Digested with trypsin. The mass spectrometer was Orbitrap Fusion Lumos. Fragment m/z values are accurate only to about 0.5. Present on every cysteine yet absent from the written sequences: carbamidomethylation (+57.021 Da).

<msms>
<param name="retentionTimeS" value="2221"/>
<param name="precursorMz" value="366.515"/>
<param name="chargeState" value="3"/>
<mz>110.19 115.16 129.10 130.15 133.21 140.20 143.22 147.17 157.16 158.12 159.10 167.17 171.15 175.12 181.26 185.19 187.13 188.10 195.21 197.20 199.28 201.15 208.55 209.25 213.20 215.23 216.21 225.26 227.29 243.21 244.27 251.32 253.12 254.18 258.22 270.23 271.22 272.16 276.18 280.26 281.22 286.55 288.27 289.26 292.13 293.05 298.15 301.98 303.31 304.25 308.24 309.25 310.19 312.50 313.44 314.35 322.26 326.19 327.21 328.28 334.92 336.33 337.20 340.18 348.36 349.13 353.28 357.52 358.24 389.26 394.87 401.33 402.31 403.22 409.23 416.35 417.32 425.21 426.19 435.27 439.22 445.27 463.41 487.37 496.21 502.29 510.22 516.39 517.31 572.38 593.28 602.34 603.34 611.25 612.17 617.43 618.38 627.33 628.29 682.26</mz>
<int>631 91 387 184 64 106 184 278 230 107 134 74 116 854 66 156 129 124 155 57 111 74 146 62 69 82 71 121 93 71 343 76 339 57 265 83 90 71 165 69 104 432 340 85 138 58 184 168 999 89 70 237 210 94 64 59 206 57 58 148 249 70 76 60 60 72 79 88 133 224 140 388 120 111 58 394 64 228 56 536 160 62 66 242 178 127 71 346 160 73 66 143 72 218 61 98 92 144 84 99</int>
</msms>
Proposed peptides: {"DGHDADAIKR": "99%"}
Modified residues: none
Chemical formula: C44H72N16O17
Monoisotopic mass: 1096.5261 Da
Bond coverage: 8 of 9
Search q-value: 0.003
Measured neutral mass: 1096.523 Da
Peptide ends: one end was not made by the enzyme
Order not shown by the fragments: D1-G2
Explained peaks:
175.12	y1
303.31	y2
416.35	y3
487.37	y4
244.27	y4++
602.34	y5
301.98	y5++
394.87	y7++
463.41	y8++
425.21	b4
496.21	b5
611.25	b6
682.26	b7
157.16	y1-H2O
292.13	b3-H2O
593.28	b6-H2O
110.19	H immonium
417.32	y3 iso1
426.19	b4 iso1
603.34	y5 iso1
612.17	b6 iso1